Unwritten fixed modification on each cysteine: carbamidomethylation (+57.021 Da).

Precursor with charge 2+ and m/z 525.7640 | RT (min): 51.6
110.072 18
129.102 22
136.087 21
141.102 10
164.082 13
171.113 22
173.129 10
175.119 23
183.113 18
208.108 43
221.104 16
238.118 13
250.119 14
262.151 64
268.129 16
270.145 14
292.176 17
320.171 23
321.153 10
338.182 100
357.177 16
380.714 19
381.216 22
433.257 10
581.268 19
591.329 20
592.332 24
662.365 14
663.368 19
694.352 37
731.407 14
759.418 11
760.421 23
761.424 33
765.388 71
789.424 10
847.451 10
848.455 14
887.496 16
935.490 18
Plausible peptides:
* [Acetyl]-DKALQDYR (very likely, 90%)
Calculated mass: 1049.5142 Da
Intensity explained: 35%
Bond coverage: 5 of 7
Protein: 26S proteasome regulatory subunit 10B (PSMC6, P62333)
Residues: 6-13
Precursor neutral mass: 1049.513 Da
Fragment assignments: y1 (175.119); y2 (338.182); y4 (581.268); y5 (694.352); y6 (765.388); b3 (357.177); y2-H2O (320.171); y2-NH3 (321.153); b2-H2O (268.129)

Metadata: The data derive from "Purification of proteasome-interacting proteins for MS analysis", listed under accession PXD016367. Organism(s): Homo sapiens. The study screens for proteins that interact with the proteasome in human HCT116 cells. Cells with an endogenous PSMD6-EGFP-3xFLAG knock-in and untagged wild-type cells were formaldehyde cross-linked, and proteasome complexes were affinity-purified with anti-FLAG beads for LC-MS/MS, with wild type as the background control. The digestion used trypsin. Run on Q Exactive, fragmented with HCD.